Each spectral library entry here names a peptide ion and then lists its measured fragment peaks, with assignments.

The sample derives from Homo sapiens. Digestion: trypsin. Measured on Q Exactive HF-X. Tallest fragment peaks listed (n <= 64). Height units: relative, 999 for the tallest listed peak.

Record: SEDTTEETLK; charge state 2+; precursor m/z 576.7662
102.055 38 imm E
112.051 35
126.055 145
129.102 44 y_1-H2O
130.086 41 y_1-NH3
144.065 53
147.113 96 y_1
152.057 25
154.037 18
154.050 197
170.045 18
171.076 221
172.060 27
183.149 34
189.087 999 a_2
199.071 48 b_2-H2O
213.087 18 internal TE-H2O
217.082 724 b_2
226.200 37
227.065 20 internal ED-H2O
227.382 43
227.408 58
231.098 24 internal TE
245.076 45 internal ED
259.093 20 internal EE
260.198 59 y_2
300.117 38
314.097 25 b_3-H2O
328.112 19
332.109 140 b_3
342.130 21 internal TEE-H2O
355.069 52
360.138 39 internal TEE
361.244 107 y_3
411.152 20
415.143 26 b_4-H2O
429.161 35
433.151 30
443.178 25
450.719 17
459.724 32 y_8-H2O 2+
461.186 41 internal TTEE
472.280 19 y_4-H2O
490.287 99 y_4
497.226 19
506.234 19
544.235 18
558.202 24
601.319 27 y_5-H2O
619.328 145 y_5
641.240 26
659.253 46
677.262 32
702.367 19 y_6-H2O
720.377 260 y_6
772.334 36
790.336 17
803.411 20 y_7-H2O
821.425 275 y_7
900.435 25
918.437 158 y_8-H2O
936.452 886 y_8
943.431 20
1047.482 25 y_9-H2O
P(correct): 99%